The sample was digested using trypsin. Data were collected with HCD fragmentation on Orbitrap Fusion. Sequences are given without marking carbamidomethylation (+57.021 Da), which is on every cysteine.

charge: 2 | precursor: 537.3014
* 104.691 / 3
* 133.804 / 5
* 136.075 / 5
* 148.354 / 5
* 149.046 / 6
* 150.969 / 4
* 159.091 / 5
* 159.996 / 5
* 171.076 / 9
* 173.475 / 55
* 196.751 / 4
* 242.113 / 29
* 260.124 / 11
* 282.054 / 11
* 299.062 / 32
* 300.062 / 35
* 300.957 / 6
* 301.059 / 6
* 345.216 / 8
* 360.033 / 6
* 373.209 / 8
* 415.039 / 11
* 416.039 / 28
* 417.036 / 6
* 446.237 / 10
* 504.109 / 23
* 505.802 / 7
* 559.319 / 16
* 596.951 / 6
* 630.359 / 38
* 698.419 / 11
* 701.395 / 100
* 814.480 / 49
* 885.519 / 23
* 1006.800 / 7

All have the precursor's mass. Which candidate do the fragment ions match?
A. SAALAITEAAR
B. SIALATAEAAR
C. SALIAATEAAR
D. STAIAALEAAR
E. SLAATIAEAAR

D; STAIAALEAAR. Matched b and y fragment ions: 1 for A, 1 for B, 1 for C, 8 for D and 2 for E.

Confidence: 99%
Peak assignments: 171.076 = b2-18, 242.113 = b3-18, 260.124 = b3, 345.216 = a4, 373.209 = b4, 446.237 = y4, 559.319 = y5, 630.359 = y6, 701.395 = y7, 814.480 = y8, 885.519 = y9